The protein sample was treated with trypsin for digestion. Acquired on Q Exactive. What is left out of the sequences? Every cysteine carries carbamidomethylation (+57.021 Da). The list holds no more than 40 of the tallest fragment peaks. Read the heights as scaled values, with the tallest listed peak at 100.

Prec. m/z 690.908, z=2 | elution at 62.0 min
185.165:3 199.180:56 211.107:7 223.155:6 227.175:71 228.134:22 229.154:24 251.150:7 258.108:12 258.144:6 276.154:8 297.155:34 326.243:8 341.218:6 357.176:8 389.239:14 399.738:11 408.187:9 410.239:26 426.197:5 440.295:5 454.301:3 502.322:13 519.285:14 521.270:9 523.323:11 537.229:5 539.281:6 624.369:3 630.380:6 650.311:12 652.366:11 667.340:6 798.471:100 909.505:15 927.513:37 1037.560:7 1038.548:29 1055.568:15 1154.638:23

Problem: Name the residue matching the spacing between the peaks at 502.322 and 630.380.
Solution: Gap 128.058: glutamine (Q), residue mass 128.059.

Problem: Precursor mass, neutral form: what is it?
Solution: (m/z − 1.00728) × 2 = 1379.801 Da.

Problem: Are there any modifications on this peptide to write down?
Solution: No, none to report.

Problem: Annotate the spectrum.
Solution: 276.154 y2, 389.239 y3, 502.322 y4, 630.380 y5, 798.471 y7, 399.738 y7++, 927.513 y8, 1055.568 y9, 1154.638 y10, 227.175 b2, 326.243 b3, 454.301 b4, 258.144 y2-H2O, 909.505 y8-H2O, 1037.560 y9-H2O, 1038.548 y9-NH3, 519.285 y9-H2O++, 199.180 a2, 228.134 int VQ, 258.108 int QE, 297.155 int PAQ, 341.218 int LVQ, 357.176 int VQE, 410.239 int PAQI, 426.197 int QEPA, 523.323 int PAQII, 652.366 int PAQIIE

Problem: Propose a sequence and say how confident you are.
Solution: LLVQEPAQIIEK, 0.99